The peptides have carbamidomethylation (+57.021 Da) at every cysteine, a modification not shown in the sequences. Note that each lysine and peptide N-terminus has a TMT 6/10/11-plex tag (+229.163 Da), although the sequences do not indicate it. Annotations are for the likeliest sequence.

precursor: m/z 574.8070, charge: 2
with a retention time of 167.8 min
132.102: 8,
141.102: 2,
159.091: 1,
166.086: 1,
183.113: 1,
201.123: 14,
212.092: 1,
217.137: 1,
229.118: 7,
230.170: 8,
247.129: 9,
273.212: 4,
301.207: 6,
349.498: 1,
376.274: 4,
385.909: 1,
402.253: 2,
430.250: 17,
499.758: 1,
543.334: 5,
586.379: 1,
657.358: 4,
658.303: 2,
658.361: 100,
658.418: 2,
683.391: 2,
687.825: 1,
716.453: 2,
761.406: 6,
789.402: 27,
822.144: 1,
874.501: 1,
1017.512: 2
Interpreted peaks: y1 132.102, y2-H2O 229.118, whole tag 230.170, y2 247.129, a1 273.212, b1 301.207, a2 402.253, b2 430.250, b3 543.334, b4 658.361, a5 761.406, b5 789.402, b7 1017.512
Peptide call: AEIDMLDI
P(correct): 0.99
PTMs: only the fixed ones; Elemental formula: C47[13C]4H86N9[15N]O17S; Theoretical neutral mass: 1147.5998 Da; Precursor error: -0.3 ppm; Intensity explained: 81%; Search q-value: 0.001; Protein match: Annexin A4 (ANXA4, P09525); Species: Homo sapiens; Measured neutral mass: 1147.599 Da

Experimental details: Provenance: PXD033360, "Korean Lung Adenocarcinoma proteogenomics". Sample origin: Homo sapiens. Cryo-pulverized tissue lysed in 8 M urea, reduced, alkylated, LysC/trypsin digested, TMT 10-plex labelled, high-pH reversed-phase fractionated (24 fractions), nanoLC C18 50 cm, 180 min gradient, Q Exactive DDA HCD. Sample details: material: lung tissue; clinical group: never-smoker lung adenocarcinoma without EGFR or ALK alteration; extract: tryptic peptides, high-pH reversed-phase fraction, global proteome; fraction: 12. The peptides come from proteins digested with trypsin. Spectra were recorded on Q Exactive using HCD fragmentation.